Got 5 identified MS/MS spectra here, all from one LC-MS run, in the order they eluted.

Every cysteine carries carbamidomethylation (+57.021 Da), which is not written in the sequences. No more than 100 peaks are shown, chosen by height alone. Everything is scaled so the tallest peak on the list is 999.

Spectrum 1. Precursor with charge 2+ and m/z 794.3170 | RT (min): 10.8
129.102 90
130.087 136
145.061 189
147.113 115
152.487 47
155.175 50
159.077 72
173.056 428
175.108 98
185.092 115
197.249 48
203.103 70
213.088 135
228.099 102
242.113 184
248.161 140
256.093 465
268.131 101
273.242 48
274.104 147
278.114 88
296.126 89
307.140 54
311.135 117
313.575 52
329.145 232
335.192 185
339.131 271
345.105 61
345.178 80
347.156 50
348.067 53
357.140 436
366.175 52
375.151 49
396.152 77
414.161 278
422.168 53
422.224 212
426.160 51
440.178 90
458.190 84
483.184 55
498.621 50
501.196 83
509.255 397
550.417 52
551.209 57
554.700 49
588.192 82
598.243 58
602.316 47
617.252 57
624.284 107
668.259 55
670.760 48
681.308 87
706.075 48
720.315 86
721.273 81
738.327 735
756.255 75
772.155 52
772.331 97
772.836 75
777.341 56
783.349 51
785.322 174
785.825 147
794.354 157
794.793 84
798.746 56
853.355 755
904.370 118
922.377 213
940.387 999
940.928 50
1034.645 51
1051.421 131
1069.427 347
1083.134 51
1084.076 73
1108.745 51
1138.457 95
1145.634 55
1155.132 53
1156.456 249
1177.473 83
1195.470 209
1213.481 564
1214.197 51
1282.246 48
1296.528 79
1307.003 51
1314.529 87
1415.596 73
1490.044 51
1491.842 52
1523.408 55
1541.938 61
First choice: [Carbamyl]-ETTGSESDGGDSSSTK
Match probability: 0.99
Peaks accounted for:
| m/z | ion |
|---|---|
| 940.39 | y10 |
| 853.36 | y9 |
| 738.33 | y8 |
| 1213.48 | y13 |
| 256.09 | b2-H2O |
| 357.14 | b3-H2O |
| 173.06 | b1 |
| 509.26 | y5 |
| 1069.43 | y11 |
| 414.16 | b4-H2O |
| 1156.46 | y12 |
| 922.38 | y10-H2O |
| 422.22 | y4 |
| 1195.47 | y13-H2O |
| 145.06 | a1 |
| 335.19 | y3 |
| 274.10 | b2 |
| 248.16 | y2 |
| 130.09 | y1-NH3 |
| 1051.42 | y11-H2O |
| 185.09 | int TT-H2O |
| 147.11 | y1 |
| 624.28 | y6 |
| 175.11 | int TT-CO |
| 1138.46 | y12-H2O |
| 129.10 | y1-H2O |
| 681.31 | y7 |
| 1314.53 | y14 |
| 720.32 | y8-H2O |
| 501.20 | b5-H2O |
| 1296.53 | y14-H2O |
| 159.08 | int TG |
| 203.10 | int TT |
| 345.11 | int DGGD |
| 598.24 | y13-H2O++ |
| 347.16 | a3 |
| 375.15 | b3 |

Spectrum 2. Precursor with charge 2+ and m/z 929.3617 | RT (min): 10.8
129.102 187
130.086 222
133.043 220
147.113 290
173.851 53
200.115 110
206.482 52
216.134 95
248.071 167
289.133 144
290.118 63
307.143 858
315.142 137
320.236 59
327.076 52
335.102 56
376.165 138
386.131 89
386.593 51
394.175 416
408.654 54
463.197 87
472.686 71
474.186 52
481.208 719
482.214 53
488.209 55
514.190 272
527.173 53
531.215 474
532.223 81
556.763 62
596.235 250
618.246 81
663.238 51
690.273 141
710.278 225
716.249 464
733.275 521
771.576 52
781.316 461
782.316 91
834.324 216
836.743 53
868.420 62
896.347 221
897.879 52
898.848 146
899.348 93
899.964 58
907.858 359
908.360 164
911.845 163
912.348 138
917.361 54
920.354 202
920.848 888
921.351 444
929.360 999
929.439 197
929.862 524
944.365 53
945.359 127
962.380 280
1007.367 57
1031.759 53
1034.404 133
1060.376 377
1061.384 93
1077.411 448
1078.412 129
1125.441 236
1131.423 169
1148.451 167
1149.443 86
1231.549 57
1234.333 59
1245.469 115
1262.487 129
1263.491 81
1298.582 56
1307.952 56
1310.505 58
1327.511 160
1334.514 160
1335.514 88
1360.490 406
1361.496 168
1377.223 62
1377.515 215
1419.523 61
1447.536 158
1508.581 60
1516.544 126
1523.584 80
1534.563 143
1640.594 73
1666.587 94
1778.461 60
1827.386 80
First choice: [Carbamyl]-RDTDSDTQDANDSSCK
Match probability: 0.99
Peaks accounted for:
| m/z | ion |
|---|---|
| 929.36 | p++ |
| 920.85 | p-NH3++ |
| 307.14 | y2 |
| 481.21 | y4 |
| 929.86 | p++ iso1 |
| 733.28 | b6 |
| 531.22 | b4 |
| 716.25 | b6-NH3 |
| 781.32 | y7 |
| 1077.41 | b9 |
| 921.35 | p-NH3++ iso1 |
| 394.18 | y3 |
| 1360.49 | b12-NH3 |
| 1060.38 | b9-NH3 |
| 147.11 | y1 |
| 962.38 | b8 |
| 514.19 | b4-NH3 |
| 596.24 | y5 |
| 1125.44 | y10 |
| 710.28 | y6 |
| 130.09 | y1-NH3 |
| 896.35 | y8 |
| 133.04 | imm(C(cam)) |
| 834.32 | b7 |
| 1377.52 | b12 |
| 920.35 | p-H2O++ |
| 129.10 | y1-H2O |
| 1131.42 | b10-NH3 |
| 1361.50 | b12-NH3 iso1 |
| 1148.45 | b10 |
| 248.07 | int SC |
| 1327.51 | y12 |
| 1447.54 | b13-NH3 |
| 289.13 | y2-H2O |
| 1534.56 | b14-NH3 |
| 376.17 | y3-H2O |
| 315.14 | b2 |
| 1262.49 | b11 |
| 1078.41 | b9 iso1 |
| 945.36 | b8-NH3 |
| 1245.47 | b11-NH3 |
| 200.12 | b1 |
| 1061.38 | b9-NH3 iso1 |
| 782.32 | y7 iso1 |
| 463.20 | y4-H2O |
| 618.25 | b5 |
| 1263.49 | b11 iso1 |
| 532.22 | b4 iso1 |
| 1640.59 | y15-H2O |
| 472.69 | b8-H2O++ |
| 290.12 | y2-NH3 |
| 1007.37 | y9-NH3 |
| 335.10 | int SSC |
| 944.37 | b8-H2O |
| 482.21 | y4 iso1 |

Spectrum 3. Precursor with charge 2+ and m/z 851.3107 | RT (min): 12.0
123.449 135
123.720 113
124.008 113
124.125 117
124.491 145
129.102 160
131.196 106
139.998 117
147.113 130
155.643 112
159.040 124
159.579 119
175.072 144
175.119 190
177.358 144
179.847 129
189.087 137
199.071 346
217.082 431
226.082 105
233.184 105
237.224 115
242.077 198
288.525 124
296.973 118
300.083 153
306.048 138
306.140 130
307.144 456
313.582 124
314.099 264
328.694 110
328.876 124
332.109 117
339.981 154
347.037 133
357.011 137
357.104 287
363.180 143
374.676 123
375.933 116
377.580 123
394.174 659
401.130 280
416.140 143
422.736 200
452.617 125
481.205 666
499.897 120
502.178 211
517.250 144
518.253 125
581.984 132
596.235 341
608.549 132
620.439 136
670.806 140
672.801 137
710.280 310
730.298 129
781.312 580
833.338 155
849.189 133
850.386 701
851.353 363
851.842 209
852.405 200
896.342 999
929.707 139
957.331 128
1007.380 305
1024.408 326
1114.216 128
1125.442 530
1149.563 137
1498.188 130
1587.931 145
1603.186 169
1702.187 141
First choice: [Carbamyl]-DTDSDTQDANDSSCK
Match probability: 0.99
Peaks accounted for:
| m/z | ion |
|---|---|
| 896.34 | y8 |
| 481.21 | y4 |
| 394.17 | y3 |
| 781.31 | y7 |
| 1125.44 | y10 |
| 307.14 | y2 |
| 217.08 | int TD |
| 199.07 | int TD-H2O |
| 596.24 | y5 |
| 1024.41 | y9 |
| 710.28 | y6 |
| 1007.38 | y9-NH3 |
| 357.10 | b3-H2O |
| 242.08 | b2-H2O |
| 129.10 | y1-H2O |
| 175.07 | int SS |
| 416.14 | int DAND |
| 189.09 | int TD-CO |
| 147.11 | y1 |
| 159.04 | b1 |

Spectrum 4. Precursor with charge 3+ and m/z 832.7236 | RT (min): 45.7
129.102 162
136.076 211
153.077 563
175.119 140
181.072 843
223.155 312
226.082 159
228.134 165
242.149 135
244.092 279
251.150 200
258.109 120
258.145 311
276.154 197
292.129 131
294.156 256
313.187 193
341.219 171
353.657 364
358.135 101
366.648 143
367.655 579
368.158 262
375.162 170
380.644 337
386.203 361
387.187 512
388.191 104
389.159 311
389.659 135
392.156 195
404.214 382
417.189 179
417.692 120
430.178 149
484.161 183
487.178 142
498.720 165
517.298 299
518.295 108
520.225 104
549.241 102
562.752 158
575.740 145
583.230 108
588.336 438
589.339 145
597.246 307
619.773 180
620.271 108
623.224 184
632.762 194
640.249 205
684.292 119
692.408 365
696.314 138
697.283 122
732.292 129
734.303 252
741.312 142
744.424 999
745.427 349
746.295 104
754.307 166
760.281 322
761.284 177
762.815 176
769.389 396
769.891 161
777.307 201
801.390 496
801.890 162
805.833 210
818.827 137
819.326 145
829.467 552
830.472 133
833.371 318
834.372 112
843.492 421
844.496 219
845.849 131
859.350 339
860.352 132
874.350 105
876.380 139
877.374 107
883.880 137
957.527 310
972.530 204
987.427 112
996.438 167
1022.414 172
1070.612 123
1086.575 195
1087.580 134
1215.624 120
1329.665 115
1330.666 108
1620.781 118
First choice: [Carbamyl]-HIDCAHVYQNENEVGVAIQEK
Match probability: 0.99
Peaks accounted for:
| m/z | ion |
|---|---|
| 744.42 | y7 |
| 181.07 | b1 |
| 153.08 | a1 |
| 387.19 | y3-NH3 |
| 588.34 | y5 |
| 843.49 | y8 |
| 404.21 | y3 |
| 386.20 | y3-H2O |
| 745.43 | y7 iso1 |
| 389.16 | b6++ |
| 258.15 | y2-H2O |
| 517.30 | y4 |
| 244.09 | int NE |
| 294.16 | b2 |
| 844.50 | y8 iso1 |
| 136.08 | imm(Y) |
| 640.25 | b5 |
| 972.53 | y9 |
| 777.31 | b6 |
| 276.15 | y2 |
| 1086.58 | y10 |
| 632.76 | b10-NH3++ |
| 313.19 | int AIQ |
| 484.16 | int DCAH |
| 762.82 | b12++ |
| 341.22 | int GVAI |
| 754.31 | b12-NH3++ |
| 228.13 | int GVA |
| 129.10 | y1-H2O |
| 226.08 | int NE-H2O |
| 589.34 | y5 iso1 |
| 819.33 | b13-NH3++ iso1 |
| 575.74 | b9-NH3++ |
| 487.18 | int NENE |
| 876.38 | b7 |
| 818.83 | b13-NH3++ |
| 242.15 | int IQ |
| 389.66 | b6++ iso1 |
| 1087.58 | y10 iso1 |
| 292.13 | int YQ |
| 697.28 | b11-NH3++ |
| 258.11 | int QE |
| 1215.62 | y11 |
| 1620.78 | y14 |
| 1329.67 | y12 |
| 1330.67 | y12 iso1 |
| 388.19 | y3-NH3 iso1 |
| 520.23 | b8++ |
| 358.14 | int NEN |

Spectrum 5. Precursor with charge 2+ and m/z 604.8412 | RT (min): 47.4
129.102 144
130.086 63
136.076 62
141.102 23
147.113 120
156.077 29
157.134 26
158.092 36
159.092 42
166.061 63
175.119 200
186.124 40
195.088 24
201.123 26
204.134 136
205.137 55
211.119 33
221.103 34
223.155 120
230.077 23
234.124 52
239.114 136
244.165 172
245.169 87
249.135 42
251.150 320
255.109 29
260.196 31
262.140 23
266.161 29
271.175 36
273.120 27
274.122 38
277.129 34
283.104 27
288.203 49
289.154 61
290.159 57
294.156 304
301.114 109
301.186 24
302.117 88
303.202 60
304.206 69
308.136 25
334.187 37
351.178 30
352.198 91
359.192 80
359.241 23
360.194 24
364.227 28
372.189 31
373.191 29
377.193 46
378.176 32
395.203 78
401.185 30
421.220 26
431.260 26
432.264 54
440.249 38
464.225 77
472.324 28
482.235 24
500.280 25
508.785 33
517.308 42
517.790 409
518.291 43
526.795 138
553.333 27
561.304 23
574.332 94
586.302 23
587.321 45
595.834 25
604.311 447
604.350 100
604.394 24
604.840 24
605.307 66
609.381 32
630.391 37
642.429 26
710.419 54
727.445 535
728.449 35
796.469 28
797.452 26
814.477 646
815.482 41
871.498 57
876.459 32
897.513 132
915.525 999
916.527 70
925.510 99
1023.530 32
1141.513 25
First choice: [Carbamyl]-LHTSPLTQIR
Match probability: 0.99
Peaks accounted for:
| m/z | ion |
|---|---|
| 915.53 | y8 |
| 814.48 | y7 |
| 727.45 | y6 |
| 517.79 | b9++ |
| 294.16 | b2 |
| 175.12 | y1 |
| 129.10 | a1 |
| 526.80 | y9++ |
| 239.11 | int HT |
| 897.51 | y8-H2O |
| 395.20 | b3 |
| 464.23 | b4-H2O |
| 916.53 | y8 iso1 |
| 710.42 | y6-NH3 |
| 288.20 | y2 |
| 377.19 | b3-H2O |
| 518.29 | b9++ iso1 |
| 517.31 | y4 |
| 815.48 | y7 iso1 |
| 440.25 | int PLTQ |
| 630.39 | y5 |
| 158.09 | y1-NH3 |
| 271.18 | y2-NH3 |
| 728.45 | y6 iso1 |
| 221.10 | int HT-H2O |
| 211.12 | int HT-CO |
| 266.16 | a2 |
| 364.23 | y6++ |
| 796.47 | y7-H2O |
| 553.33 | int PLTQI |
| 797.45 | y7-NH3 |
| 595.83 | p-H2O++ |
| 500.28 | y4-NH3 |
| 482.24 | b4 |
| 604.84 | p++ |

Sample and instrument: Species of origin: Homo sapiens. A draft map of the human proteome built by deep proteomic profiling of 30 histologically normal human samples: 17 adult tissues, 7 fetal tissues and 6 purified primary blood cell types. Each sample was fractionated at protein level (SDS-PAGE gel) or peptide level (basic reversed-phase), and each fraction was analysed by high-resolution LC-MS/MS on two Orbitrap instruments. Sample details: clinical group: histologically normal; time: adult; material: CD4+ T cells; extract: basic reversed-phase peptide fractionation; method: basic reversed-phase fractionation, LTQ Orbitrap Elite; fraction: 20. Protease used: trypsin. Spectra were acquired by HCD fragmentation.